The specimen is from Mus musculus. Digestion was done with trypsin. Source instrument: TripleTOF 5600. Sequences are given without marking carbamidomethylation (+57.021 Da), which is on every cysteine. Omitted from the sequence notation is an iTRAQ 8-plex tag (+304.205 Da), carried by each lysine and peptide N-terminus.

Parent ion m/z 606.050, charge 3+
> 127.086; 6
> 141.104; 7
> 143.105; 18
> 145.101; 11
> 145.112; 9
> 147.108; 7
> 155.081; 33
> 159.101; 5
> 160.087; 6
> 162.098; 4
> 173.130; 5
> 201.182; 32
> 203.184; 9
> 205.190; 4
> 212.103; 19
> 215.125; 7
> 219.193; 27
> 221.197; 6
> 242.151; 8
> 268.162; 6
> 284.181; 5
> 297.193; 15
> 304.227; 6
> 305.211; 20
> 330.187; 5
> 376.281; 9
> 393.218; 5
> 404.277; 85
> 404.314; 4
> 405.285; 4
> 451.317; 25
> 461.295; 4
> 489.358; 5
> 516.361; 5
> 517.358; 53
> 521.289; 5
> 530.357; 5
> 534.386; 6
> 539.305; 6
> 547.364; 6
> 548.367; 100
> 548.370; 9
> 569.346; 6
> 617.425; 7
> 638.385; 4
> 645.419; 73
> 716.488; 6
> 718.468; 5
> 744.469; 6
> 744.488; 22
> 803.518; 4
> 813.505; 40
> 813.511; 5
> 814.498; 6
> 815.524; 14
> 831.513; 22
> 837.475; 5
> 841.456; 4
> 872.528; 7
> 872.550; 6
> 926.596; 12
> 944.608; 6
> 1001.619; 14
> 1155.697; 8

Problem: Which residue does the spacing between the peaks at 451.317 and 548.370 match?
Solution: Gap: 97.053 | Match: proline (P) | Residue mass: 97.053

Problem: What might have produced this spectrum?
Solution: {"VLQVSIGPGLPK": "99%"}

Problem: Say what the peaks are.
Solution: 404.277 = b1 | 645.419 = b3 | 517.358 = b2 | 155.081 = int. GP | 451.317 = y1 | 831.513 = b5 | 744.488 = b4 | 305.211 = tag ion | 212.103 = int. GPG | 1001.619 = b7 | 815.524 = y5 | 926.596 = b6-H2O | 548.370 = y2 | 376.281 = a1 | 1155.697 = b9 | 617.425 = a3 | 127.086 = int. GP-CO | 814.498 = b5-NH3 | 944.608 = b6 | 872.550 = y6 | 716.488 = a4 | 268.162 = int. IGP | 813.511 = b5-H2O | 489.358 = a2 | 530.357 = y2-H2O | 718.468 = y4 | 803.518 = a5

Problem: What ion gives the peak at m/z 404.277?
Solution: mz=404.277; ion=b1; description=the first residue (V), charge 1+

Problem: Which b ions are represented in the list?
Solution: b1, b2, b3, b4, b5, b6, b7 and b9.

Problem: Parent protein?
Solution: Unconventional myosin-Ie (Myo1e, E9Q634), residues 915 to 926.